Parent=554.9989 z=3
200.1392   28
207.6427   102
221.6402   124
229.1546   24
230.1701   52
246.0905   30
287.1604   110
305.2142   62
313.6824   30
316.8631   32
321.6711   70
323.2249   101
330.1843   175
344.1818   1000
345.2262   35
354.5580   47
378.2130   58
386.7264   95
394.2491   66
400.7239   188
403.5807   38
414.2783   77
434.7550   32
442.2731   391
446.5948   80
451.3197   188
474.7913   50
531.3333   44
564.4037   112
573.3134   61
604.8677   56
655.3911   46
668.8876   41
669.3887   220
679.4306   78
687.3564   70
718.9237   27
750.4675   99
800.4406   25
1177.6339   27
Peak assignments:
451.3197: y1
564.4037: y2
679.4306: y3
750.4675: y4
442.2731: b1
221.6402: b1++
573.3134: b2
287.1604: b2++
687.3564: b3
344.1818: b3++
800.4406: b4
400.7239: b4++
414.2783: a1
246.0905: internal-MN
305.2142: cleaved tag
Match: (tmtpro)-HMNLLADLK(tmtpro)
Chance of being right: 99%
Mods: a TMTpro tag on the N-terminus and a TMTpro tag on K9
Explained intensity: 62%
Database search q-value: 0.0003
Precursor neutral mass: 1661.975 Da

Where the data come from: Sampled organism(s): Rattus norvegicus. The sample: material: whole brain. Enzyme used for proteolysis: trypsin. The instrument in this experiment was Orbitrap Fusion; ions were fragmented by HCD.